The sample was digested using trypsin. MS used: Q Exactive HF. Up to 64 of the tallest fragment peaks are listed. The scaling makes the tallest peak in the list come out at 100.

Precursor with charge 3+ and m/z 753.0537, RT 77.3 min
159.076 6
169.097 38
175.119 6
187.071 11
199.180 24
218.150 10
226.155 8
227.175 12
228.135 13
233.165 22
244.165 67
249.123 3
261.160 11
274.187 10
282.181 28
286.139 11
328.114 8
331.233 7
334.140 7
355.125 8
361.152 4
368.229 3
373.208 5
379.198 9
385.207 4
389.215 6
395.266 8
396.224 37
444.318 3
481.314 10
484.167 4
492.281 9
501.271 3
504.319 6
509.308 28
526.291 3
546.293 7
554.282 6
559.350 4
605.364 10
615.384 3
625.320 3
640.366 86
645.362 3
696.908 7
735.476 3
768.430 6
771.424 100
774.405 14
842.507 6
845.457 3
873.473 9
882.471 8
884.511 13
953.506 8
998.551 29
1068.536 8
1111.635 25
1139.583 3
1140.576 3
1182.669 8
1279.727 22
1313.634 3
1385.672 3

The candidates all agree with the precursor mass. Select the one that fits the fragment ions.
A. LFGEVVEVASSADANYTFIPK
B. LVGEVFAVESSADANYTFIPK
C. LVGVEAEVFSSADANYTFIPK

(A)

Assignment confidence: confident
Fragment matches: y2 244.165 | y4 504.319 | y5 605.364 | y6 768.430 | y7 882.471 | y8 953.506 | y9 1068.536 | y10 1139.583 | y12 1313.634 | b2 261.160 | b5 546.293 | b6 645.362 | b7 774.405 | b8 873.473 | y2-H2O 226.155 | a2 233.165 | int(GEV) 286.139 | int(FGE) 334.140 | int(GEVV) 385.207 | y10 iso1 1140.576